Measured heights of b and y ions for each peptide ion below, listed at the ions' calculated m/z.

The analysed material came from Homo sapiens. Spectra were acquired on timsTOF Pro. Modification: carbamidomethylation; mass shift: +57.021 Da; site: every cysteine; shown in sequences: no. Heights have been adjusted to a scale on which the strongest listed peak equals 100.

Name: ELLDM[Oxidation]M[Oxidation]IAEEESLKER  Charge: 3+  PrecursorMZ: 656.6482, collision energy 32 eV
(381.211, 62.2%) <y6++>, (432.257, 22.5%) <y3>, (510.254, 58.5%) <y8++>, (602.314, 63.1%) <y10++>, (618.280, 41.4%) <b5>, (761.415, 10.8%) <y6>, (806.863, 100.0%) <y13++>, (890.458, 67.6%) <y7>,
(1090.537, 30.6%) <y9>

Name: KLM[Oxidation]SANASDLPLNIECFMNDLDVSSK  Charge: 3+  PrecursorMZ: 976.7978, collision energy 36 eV
(321.177, 85.4%) <y3>, (524.261, 64.6%) <b10++>, (535.272, 32.3%) <y5>, (547.291, 52.1%) <b5>, (572.787, 52.1%) <b11++>, (661.334, 46.9%) <b6>, (686.350, 81.2%) <b13++>, (732.371, 84.4%) <b7>,
(742.893, 61.5%) <b14++>, (807.414, 50.0%) <b15++>, (819.403, 35.4%) <b8>, (836.371, 100.0%) <y14++>, (934.430, 57.3%) <b9>, (960.963, 58.3%) <b17++>, (1047.514, 33.3%) <b10>, (1083.505, 79.2%) <b19++>,
(1155.535, 40.6%) <y10>, (1197.561, 54.2%) <b21++>, (1304.608, 40.6%) <b23++>, (1315.566, 49.0%) <y11>

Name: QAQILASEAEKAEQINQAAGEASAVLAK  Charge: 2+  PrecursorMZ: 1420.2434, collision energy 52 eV
(328.162, 49.4%) <b3>, (331.234, 76.5%) <y3>, (501.340, 50.6%) <y5>, (588.372, 76.5%) <y6>, (625.367, 100.0%) <b6>, (659.409, 12.9%) <y7>, (712.399, 42.4%) <b7>, (916.510, 47.1%) <y10>,
(1041.521, 11.8%) <b10>, (1115.605, 35.3%) <y12>

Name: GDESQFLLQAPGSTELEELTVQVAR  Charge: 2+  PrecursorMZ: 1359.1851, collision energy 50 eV
(389.130, 88.9%) <b4>, (473.283, 100.0%) <y4>, (517.189, 40.7%) <b5>, (572.352, 66.7%) <y5>, (664.257, 44.4%) <b6>, (673.399, 12.3%) <y6>, (777.341, 50.6%) <b7>, (890.425, 79.0%) <b8>,
(915.526, 54.3%) <y8>, (1018.484, 59.3%) <b9>, (1044.568, 29.6%) <y9>, (1089.521, 71.6%) <b10>, (1157.652, 54.3%) <y10>, (1186.574, 29.6%) <b11>, (1330.627, 12.3%) <b13>, (1628.849, 14.8%) <y15>

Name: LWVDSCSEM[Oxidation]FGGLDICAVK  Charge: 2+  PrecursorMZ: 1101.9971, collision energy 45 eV
(246.181, 53.6%) <y2>, (300.171, 64.8%) <b2>, (317.218, 36.8%) <y3>, (399.239, 53.6%) <b3>, (477.249, 100.0%) <y4>, (514.266, 56.8%) <b4>, (590.333, 80.0%) <y5>, (601.298, 50.4%) <b5>,
(705.360, 39.2%) <y6>, (761.329, 48.8%) <b6>, (818.444, 39.2%) <y7>, (848.361, 47.2%) <b7>, (875.466, 60.8%) <y8>, (932.487, 98.4%) <y9>, (977.403, 52.0%) <b8>, (1079.555, 45.6%) <y10>,
(1124.439, 23.2%) <b9>, (1226.591, 51.2%) <y11>, (1271.507, 32.8%) <b10>, (1328.529, 20.0%) <b11>, (1355.633, 32.8%) <y12>, (1442.665, 80.8%) <y13>, (1689.728, 16.8%) <y15>